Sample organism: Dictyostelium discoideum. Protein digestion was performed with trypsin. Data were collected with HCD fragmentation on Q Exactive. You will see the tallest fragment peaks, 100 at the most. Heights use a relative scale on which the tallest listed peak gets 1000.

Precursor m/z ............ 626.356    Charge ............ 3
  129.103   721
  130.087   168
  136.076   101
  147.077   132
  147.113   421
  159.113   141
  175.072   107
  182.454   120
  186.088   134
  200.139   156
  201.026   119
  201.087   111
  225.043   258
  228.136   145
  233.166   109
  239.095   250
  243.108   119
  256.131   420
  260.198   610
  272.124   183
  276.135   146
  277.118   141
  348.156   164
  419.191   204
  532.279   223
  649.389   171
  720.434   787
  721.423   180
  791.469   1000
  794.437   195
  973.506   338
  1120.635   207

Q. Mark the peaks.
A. 129.103: y1-H2O; 130.087: y1-NH3; 147.077: a2; 147.113: y1; 175.072: b2; 200.139: VQ-CO internal; 201.087: AE internal; 228.136: VQ internal; 243.108: QN internal; 256.131: b3-H2O; 260.198: y2; 272.124: AAE internal; 277.118: EF internal; 348.156: AEF internal; 419.191: AAEF internal; 649.389: y5; 720.434: y6; 791.469: y7; 973.506: b9; 1120.635: y10

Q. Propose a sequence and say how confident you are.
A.
  SSVQNIKDTLAAEFILK	99%

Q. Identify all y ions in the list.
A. y1, y2, y5, y6, y7 and y10.

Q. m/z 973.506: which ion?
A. The ion at m/z 973.506 is b9, corresponding to the first 9 residues (SSVQNIKDT), charge 1+.

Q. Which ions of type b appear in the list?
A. b2 and b9.